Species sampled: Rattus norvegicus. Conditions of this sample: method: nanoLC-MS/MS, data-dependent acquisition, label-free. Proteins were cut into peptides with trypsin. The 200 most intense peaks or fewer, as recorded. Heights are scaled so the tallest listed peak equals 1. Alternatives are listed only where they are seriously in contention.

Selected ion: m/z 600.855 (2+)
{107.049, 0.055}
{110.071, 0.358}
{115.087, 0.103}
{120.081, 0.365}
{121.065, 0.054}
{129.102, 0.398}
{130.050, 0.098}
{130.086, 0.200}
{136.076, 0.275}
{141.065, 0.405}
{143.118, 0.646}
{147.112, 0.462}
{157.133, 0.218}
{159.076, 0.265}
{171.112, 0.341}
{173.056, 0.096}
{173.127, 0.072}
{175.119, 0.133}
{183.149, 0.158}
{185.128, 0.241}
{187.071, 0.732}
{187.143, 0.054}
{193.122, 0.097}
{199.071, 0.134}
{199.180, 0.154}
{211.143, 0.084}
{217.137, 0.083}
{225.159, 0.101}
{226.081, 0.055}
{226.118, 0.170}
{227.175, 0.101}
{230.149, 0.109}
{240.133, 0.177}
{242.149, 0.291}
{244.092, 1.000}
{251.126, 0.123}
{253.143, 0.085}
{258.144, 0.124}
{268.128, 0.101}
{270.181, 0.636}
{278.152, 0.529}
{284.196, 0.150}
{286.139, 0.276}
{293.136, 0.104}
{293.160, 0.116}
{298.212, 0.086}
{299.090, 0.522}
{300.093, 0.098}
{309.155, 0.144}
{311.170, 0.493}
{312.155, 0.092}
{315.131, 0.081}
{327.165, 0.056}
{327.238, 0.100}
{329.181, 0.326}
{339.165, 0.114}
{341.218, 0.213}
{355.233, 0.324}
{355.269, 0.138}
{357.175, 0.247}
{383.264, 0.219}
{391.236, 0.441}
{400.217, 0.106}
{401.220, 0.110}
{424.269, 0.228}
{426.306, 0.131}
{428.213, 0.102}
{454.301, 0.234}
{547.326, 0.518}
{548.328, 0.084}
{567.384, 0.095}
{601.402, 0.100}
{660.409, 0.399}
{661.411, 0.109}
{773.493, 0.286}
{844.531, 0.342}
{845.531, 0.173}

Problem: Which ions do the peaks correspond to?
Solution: 129.10 is y1-H2O | 130.09 is y1-NH3 | 147.11 is y1 | 159.08 is a2 | 187.07 is b2 | 226.08 is b3-H2O | 242.15 is internal-GLA | 244.09 is b3 | 270.18 is internal-IGV | 278.15 is y2 | 284.20 is internal-IIG | 286.14 is internal-DGL | 298.21 is internal-LAI | 329.18 is a4 | 339.17 is b4-H2O | 355.23 is internal-GLAI | 357.18 is b4 | 383.26 is internal-IIGV | 391.24 is y3 | 400.22 is a5 | 401.22 is internal-GVLM | 428.21 is b5 | 547.33 is y5 | 548.33 is y5 isotope | 660.41 is y6 | 661.41 is y6 isotope | 773.49 is y7 | 844.53 is y8 | 845.53 is y8 isotope

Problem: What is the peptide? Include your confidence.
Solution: ADGLAIIGVLMK [high, 99%]

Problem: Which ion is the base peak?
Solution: m/z 244.092 is due to b3, that is, the first 3 residues (ADG), charge 1+.

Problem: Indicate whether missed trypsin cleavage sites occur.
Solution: There are none.

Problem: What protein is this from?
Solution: Carbonic anhydrase 1 (Ca1, B0BNN3), residues 139 to 150.